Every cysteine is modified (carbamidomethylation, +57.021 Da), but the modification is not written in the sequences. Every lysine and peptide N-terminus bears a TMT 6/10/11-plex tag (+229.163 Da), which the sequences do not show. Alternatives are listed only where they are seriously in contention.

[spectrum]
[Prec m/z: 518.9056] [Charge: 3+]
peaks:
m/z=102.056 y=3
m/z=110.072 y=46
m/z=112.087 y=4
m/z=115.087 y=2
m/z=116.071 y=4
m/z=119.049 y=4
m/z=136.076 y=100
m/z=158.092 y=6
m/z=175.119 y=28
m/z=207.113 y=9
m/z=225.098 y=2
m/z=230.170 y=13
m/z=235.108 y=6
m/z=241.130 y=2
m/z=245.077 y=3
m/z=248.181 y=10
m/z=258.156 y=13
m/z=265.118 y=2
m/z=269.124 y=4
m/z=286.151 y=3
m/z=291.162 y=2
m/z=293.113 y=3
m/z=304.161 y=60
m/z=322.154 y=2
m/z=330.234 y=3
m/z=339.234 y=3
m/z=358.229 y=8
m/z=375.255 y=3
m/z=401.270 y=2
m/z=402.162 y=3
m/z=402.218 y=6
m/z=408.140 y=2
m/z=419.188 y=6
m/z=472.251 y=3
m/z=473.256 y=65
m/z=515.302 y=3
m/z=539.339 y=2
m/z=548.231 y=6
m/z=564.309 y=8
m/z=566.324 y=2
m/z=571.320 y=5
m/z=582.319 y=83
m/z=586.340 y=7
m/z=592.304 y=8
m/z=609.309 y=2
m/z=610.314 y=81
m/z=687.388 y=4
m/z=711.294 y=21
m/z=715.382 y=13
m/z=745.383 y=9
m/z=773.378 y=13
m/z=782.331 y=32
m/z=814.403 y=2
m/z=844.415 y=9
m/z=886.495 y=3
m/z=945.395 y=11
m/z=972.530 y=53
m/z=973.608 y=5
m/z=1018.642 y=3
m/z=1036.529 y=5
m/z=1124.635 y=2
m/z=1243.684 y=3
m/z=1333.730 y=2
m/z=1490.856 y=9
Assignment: QDHYAYEDER
Match confidence: very strong
Theoretical neutral mass: 1553.6949 Da
Precursor error: +0.0 ppm
Bonds covered: 9 of 9
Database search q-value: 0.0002
Precursor neutral mass: 1553.695 Da
Stretches of unproven order: none
Fragment matches:
immonium E: 102.06
immonium H: 110.07
immonium R-17: 112.09
immonium Y: 136.08
y1-17: 158.09
y1: 175.12
internal YA-28: 207.11
tag ion: 230.17
internal YA: 235.11
internal ED: 245.08
internal YE-28: 265.12
y2-18: 286.15
internal YE: 293.11
y2: 304.16
a1: 330.23
b1: 358.23
y3-17: 402.16
internal YED: 408.14
y3: 419.19
b2: 473.26
y4: 548.23
a3: 582.32
b3-18: 592.30
b3: 610.31
y5: 711.29
a4: 745.38
b4: 773.38
y6: 782.33
b5: 844.42
y7: 945.40

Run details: Sample species: Staphylococcus aureus. The sample: tmt mix: ticagrelor doses and temperatures (2D thermal proteome profiling). The digestion used trypsin. Tandem mass spectra were obtained on Q Exactive.